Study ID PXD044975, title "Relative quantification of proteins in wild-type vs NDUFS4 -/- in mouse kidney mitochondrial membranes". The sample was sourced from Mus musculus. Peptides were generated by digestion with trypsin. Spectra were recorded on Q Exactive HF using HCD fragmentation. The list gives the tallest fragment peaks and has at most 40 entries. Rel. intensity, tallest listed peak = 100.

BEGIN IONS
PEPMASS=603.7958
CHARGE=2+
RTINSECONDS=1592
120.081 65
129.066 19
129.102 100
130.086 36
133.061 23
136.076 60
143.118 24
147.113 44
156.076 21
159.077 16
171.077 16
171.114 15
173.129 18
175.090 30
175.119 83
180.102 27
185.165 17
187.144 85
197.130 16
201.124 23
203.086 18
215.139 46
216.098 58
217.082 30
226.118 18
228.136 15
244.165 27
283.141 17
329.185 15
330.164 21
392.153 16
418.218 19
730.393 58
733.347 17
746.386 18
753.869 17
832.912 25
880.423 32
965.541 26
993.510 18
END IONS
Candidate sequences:
1) TDIM[Oxidation]PQGVAMK, favoured
Neutral mass: 1205.577 Da
Labelled peaks: y1 (147.113); y7 (730.393); b2 (217.082); b3 (330.164); y1-H2O (129.102); y1-NH3 (130.086)